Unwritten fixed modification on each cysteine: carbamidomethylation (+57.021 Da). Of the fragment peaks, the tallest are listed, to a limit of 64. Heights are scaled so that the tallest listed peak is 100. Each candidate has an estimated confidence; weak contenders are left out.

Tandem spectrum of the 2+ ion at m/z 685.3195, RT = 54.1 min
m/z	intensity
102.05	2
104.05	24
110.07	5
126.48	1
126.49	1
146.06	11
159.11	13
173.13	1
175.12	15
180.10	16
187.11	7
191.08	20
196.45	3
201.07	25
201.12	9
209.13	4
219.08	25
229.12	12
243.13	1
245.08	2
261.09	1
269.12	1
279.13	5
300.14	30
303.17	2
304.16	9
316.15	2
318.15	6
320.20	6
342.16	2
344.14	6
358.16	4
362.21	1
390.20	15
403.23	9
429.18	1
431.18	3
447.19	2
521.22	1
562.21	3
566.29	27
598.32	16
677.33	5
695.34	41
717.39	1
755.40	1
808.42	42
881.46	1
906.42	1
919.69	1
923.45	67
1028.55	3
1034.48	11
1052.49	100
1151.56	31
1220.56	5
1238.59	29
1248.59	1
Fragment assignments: 102.05 is immonium E, 104.05 is immonium M, 159.11 is int SV-28, 175.12 is y1, 187.11 is int SV, 191.08 is a2, 201.07 is b2-18, 201.12 is int VE-28, 219.08 is b2, 229.12 is int VE, 243.13 is int LE, 245.08 is int ED, 300.14 is b3-18, 304.16 is y2, 316.15 is int SVE, 318.15 is b3, 344.14 is int VED, 358.16 is int EDL, 403.23 is y3, 429.18 is b4-18, 431.18 is int SVED, 447.19 is b4, 521.22 is int DLEY, 562.21 is b5, 566.29 is y4, 677.33 is y5-18, 695.34 is y5, 808.42 is y6, 906.42 is y7-17, 923.45 is y7, 1034.48 is y8-18, 1052.49 is y8, 1151.56 is y9, 1238.59 is y10
What it could be:
- MSVEDLEYVER (prob. 0.99)
Formula: C58H92N14O22S | Cleavages seen: 10 of 10 | Species: Sordaria macrospora | Order not shown by the fragments: none

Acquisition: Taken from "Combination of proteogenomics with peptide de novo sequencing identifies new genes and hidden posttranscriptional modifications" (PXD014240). Species of origin: Sordaria macrospora. Conditions of this sample: strain: R19027 (wild type); genotype: wild type; genome: PRJNA391581; material: mycelium; time: 7 days; medium: BMM liquid medium; method: trypsin digestion, pH 8. Enzymatic digestion was performed using trypsin.